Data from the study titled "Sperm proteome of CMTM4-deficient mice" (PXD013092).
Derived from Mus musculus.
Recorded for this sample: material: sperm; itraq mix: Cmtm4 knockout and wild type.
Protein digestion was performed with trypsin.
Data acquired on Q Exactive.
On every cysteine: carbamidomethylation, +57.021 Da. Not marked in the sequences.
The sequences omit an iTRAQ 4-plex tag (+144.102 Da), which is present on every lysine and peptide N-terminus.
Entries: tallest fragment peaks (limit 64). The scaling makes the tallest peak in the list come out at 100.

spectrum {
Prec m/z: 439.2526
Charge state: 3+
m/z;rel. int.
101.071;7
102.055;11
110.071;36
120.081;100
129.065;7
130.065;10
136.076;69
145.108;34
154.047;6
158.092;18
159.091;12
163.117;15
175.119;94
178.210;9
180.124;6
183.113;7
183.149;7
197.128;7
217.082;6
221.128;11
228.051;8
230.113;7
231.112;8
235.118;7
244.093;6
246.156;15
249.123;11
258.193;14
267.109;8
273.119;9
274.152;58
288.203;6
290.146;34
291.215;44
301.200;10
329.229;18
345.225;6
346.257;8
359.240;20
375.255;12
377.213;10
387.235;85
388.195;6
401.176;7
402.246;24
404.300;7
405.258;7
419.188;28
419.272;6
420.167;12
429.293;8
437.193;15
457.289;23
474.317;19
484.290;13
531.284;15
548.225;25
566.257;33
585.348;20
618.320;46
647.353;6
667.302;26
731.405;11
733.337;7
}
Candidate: LAQQLSENLR, 0.99
Calculated mass: 1314.7377 Da | Backbone bonds with an ion: 9 of 9 | Source protein: Phospholipid-transporting ATPase ABCA3 (Abca3, Q8R420) | Protein's organism: Mus musculus | Order not shown by the fragments: none
Interpreted peaks: 101.071 [Imm-Q] | 102.055 [Imm-E] | 145.108 [whole tag] | 158.092 [y1-NH3] | 175.119 [y1] | 258.193 [b1] | 288.203 [y2] | 329.229 [b2] | 402.246 [y3] | 429.293 [a3] | 457.289 [b3] | 531.284 [y4] | 585.348 [b4] | 618.320 [y5] | 731.405 [y6]